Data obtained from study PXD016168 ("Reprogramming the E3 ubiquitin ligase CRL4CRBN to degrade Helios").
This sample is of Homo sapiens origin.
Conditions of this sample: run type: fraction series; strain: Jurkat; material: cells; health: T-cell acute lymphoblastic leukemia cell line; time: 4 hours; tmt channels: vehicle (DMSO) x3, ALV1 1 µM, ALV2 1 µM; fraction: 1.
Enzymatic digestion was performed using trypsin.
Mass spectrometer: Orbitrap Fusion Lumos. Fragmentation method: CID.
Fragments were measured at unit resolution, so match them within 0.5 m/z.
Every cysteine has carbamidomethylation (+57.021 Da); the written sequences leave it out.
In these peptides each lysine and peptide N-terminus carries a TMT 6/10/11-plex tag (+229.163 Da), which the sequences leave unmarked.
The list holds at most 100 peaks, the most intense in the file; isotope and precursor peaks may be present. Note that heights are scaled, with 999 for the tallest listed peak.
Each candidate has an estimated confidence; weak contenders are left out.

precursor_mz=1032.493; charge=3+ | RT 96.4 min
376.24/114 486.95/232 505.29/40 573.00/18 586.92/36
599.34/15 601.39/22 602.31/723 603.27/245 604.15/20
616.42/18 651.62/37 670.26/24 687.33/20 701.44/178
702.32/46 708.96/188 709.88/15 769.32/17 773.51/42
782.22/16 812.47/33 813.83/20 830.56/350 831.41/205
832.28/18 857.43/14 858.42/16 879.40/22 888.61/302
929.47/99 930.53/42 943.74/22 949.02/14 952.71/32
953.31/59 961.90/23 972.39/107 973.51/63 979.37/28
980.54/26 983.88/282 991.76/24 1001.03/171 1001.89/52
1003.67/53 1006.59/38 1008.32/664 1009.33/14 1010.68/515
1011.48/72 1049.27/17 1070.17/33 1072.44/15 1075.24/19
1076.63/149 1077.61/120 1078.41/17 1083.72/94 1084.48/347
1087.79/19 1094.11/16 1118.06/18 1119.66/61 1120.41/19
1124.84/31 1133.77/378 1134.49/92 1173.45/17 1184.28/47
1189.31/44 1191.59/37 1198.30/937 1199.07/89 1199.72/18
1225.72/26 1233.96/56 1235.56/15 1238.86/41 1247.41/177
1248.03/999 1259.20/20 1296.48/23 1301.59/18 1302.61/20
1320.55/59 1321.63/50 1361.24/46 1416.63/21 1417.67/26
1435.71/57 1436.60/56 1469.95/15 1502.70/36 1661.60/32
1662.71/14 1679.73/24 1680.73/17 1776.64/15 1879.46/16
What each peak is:
mz,ion
376.24,y1+ +K
505.29,y2+ +E
602.31,y3+ +P
701.44,y4+ +V
830.56,y5+ +E
929.47,y6+ +V
1076.63,y7+ +F
1191.59,y8+ +D
1320.55,y9+ +E
1435.71,y10+ +D
1679.73,y12+ +ED
687.33,b4+
857.43,b6+ +LG
972.39,b7+ +D
486.95,b7++
586.92,b9++ +AE
1301.59,b10+ +E
1416.63,b11+ +D
708.96,b11++
773.51,b12++ +E
888.61,b14++ +DD
1010.68,b16++ +ED
1083.72,b17++ +F
1133.77,b18++ +V
1198.30,b19++ +E
1248.03,b20++ +V
812.47,y5-H2O+
1417.67,y10-H2O+
670.26,b4-NH3+
879.40,b14-H2O++
603.27,y3+ 13C
702.32,y4+ 13C
831.41,y5+ 13C
930.53,y6+ 13C
973.51,b7+ 13C
1077.61,y7+ 13C
1321.63,y9+ 13C
1436.60,y10+ 13C
1680.73,y12+ 13C
Interpretation: RTEALGDAEEDEDDEDFVEVPEK (secure, 99%)
Molecular formula: C125[13C]8H205N29[15N]2O53
Calculated mass: 3094.4508 Da
Share of listed intensity explained: 67%
Bond coverage: 17 of 22
Measured neutral mass: 3094.457 Da